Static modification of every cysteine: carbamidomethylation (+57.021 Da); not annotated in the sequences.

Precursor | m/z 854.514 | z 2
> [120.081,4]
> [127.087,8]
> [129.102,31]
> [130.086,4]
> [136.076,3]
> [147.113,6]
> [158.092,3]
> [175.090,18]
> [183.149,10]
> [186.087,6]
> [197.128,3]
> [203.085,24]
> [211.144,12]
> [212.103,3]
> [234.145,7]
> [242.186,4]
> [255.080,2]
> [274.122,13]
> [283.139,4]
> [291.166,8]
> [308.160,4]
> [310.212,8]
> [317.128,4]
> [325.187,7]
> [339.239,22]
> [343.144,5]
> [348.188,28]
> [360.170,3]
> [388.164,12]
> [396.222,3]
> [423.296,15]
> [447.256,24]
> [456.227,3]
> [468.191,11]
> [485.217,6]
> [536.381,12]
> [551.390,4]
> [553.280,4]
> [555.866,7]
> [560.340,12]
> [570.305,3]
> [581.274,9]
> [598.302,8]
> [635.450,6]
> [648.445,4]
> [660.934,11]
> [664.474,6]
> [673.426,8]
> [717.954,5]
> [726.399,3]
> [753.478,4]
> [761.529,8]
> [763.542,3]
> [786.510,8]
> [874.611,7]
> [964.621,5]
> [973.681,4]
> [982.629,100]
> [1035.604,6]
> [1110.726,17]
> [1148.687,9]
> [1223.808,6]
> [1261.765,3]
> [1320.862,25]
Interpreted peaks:
y10 982.629
y1-H2O 129.102
y4 348.188
y13 1320.862
y5 447.256
b2 203.085
internal-PLK 339.239
a2 175.090
y11 1110.726
internal-PVLL 423.296
b3 274.122
b4 388.164
internal-PL 211.144
y6 560.340
internal-PVLLI 536.381
b5-NH3 468.191
y13(2+) 660.934
internal-PL-CO 183.149
b11 1148.687
b6-NH3 581.274
y7 673.426
y8 786.510
y3 291.166
b6 598.302
internal-PVL 310.212
y11(2+) 555.866
y2 234.145
internal-NPL 325.187
y1 147.113
b5 485.217
internal-AN 186.087
b10 1035.604
internal-PVLLIV 635.450
y12 1223.808
y10-H2O 964.621
y14(2+) 717.954
internal-MAN 317.128
internal-LK 242.186
internal-ANP 283.139
internal-PLKPVL 648.445
y15(2+) 753.478
y1-NH3 130.086
internal-NP 212.103
internal-ANPL 396.222
b12 1261.765
b7 726.399
internal-AN-CO 158.092
a6 570.305
internal-PV 197.128
a4 360.170
Plausible peptides: {"AMANPLKPVLLIVGGSK": "99%"}
PTMs: none
Elemental formula: C78H138N20O20S
Calculated monoisotopic mass: 1707.0117 Da
Bonds covered: 14 of 16
Source protein: Phosphoglycerate kinase (pgk, A0AAI8MM31)
Taxon: Helicobacter cinaedi

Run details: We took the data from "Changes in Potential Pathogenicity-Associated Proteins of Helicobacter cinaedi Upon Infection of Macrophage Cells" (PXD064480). Sample organism: Helicobacter cinaedi CCUG 18818 = ATCC BAA-847. Sample conditions: strain: ATCC BAA-847. For digestion, trypsin was used. The mass spectrometer used for acquisition was Q Exactive HF.